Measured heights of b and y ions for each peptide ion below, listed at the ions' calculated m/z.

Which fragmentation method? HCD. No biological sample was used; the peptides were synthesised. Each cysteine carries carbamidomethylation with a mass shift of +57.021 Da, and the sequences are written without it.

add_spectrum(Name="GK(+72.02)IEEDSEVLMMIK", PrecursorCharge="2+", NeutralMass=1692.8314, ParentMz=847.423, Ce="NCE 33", MZ=[147.113, 258.145, 260.197, 371.229, 391.237, 500.271, 522.278, 635.362, 734.430, 863.473, 950.505, 1059.484, 1065.532, 1194.574, 1323.617, 1436.701], abundance=[12.5, 100.0, 8.8, 16.3, 12.5, 2.8, 15.9, 9.7, 6.3, 3.5, 5.5, 1.9, 11.1, 16.8, 22.1, 16.6], assignment=["y1", "b2", "y2", "b3", "y3", "b4", "y4", "y5", "y6", "y7", "y8", "b9", "y9", "y10", "y11", "y12"])

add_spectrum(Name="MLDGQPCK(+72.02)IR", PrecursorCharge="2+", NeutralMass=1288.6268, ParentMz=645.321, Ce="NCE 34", MZ=[175.119, 288.203, 360.159, 417.180, 648.350], abundance=[100.0, 9.5, 21.0, 12.2, 76.8], assignment=["y1", "y2", "b3", "b4", "y4"])

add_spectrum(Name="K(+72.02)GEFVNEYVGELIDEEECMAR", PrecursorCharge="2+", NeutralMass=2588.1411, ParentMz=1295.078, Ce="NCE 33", MZ=[175.119, 258.145, 387.187, 534.256], abundance=[48.6, 72.5, 100.0, 36.6], assignment=["y1", "b2", "b3", "b4"])

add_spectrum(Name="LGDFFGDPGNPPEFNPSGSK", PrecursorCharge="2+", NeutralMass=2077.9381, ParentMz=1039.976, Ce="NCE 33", MZ=[147.113, 171.113, 234.145, 286.140, 291.166, 378.198, 433.208, 475.251, 530.259, 580.277, 589.294, 637.298, 664.318, 736.362, 752.325, 849.378, 865.405, 906.399, 962.458, 1020.442, 1059.510, 1173.553, 1230.575, 1327.628, 1442.655, 1499.676, 1646.745], abundance=[2.0, 2.0, 1.4, 21.0, 2.9, 2.1, 7.0, 23.9, 3.2, 3.9, 11.8, 2.2, 1.1, 9.0, 9.2, 0.6, 2.6, 2.2, 15.4, 5.6, 100.0, 4.7, 3.3, 39.0, 1.2, 3.4, 1.2], assignment=["y1", "b2", "y2", "b3", "y3", "y4", "b4", "y5", "y10^2", "b5", "y6", "b6", "y13^2", "y7", "b7", "b8", "y8", "b9", "y9", "b10", "y10", "y11", "y12", "y13", "y14", "y15", "y16"])

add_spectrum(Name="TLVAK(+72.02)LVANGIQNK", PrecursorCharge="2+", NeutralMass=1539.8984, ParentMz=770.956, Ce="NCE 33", MZ=[147.113, 215.139, 261.156, 314.207, 385.245, 585.361, 698.445, 797.513, 868.550], abundance=[100.0, 10.2, 19.6, 14.7, 29.1, 47.3, 40.5, 17.8, 19.8], assignment=["y1", "b2", "y2", "b3", "b4", "b5", "b6", "b7", "b8"])

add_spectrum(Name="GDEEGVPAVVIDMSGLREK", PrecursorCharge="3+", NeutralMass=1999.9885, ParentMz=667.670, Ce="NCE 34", MZ=[147.113, 173.056, 276.155, 301.685, 302.098, 410.721, 431.141, 432.257, 468.234, 488.162, 524.776, 545.341, 574.311, 587.231, 602.362, 623.845, 659.363, 689.394, 707.890, 757.424, 785.935, 820.435, 850.456, 863.427, 935.461, 1048.546, 1147.614, 1246.682, 1317.719, 1414.772], abundance=[6.6, 41.9, 2.6, 0.9, 13.4, 1.4, 3.2, 4.1, 2.5, 2.9, 5.9, 2.7, 6.8, 2.6, 11.4, 9.8, 8.4, 18.3, 100.0, 3.5, 7.5, 37.6, 2.8, 1.2, 61.3, 74.4, 63.6, 22.3, 12.5, 22.2], assignment=["y1", "b2", "y2", "y5^2", "b3", "y7^2", "b4", "y3", "y8^2", "b5", "y9^2", "y4", "y10^2", "b6", "y5", "y11^2", "y12^2", "y6", "y13^2", "y14^2", "y15^2", "y7", "y16^2", "b17^2", "y8", "y9", "y10", "y11", "y12", "y13"])

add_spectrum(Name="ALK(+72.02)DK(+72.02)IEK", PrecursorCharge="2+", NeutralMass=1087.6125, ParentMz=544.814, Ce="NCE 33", MZ=[147.113, 185.128, 276.155, 385.245, 389.239, 452.753, 500.271, 509.295, 589.356, 700.388, 704.383, 813.472, 904.499, 942.514, 1017.583], abundance=[17.2, 15.3, 10.4, 8.7, 10.4, 18.4, 1.8, 18.1, 16.1, 1.8, 55.5, 0.9, 100.0, 0.8, 5.8], assignment=["y1", "b2", "y2", "b3", "y3", "y6^2", "b4", "y7^2", "y4", "b5", "y5", "b6", "y6", "b7", "y7"])

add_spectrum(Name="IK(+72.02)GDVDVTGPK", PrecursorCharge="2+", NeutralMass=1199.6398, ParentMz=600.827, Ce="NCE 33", MZ=[147.113, 244.166, 301.187, 314.207, 358.203, 371.229, 402.235, 486.256, 501.303, 544.285, 616.330, 700.351, 715.398, 799.420, 830.425, 887.447, 1087.563], abundance=[3.9, 7.3, 12.1, 11.8, 0.6, 1.6, 14.4, 1.1, 10.2, 23.2, 7.2, 0.6, 11.9, 0.9, 10.2, 100.0, 25.2], assignment=["y1", "y2", "y3", "b2", "y7^2", "b3", "y4", "b4", "y5", "y10^2", "y6", "b6", "y7", "b7", "y8", "y9", "y10"])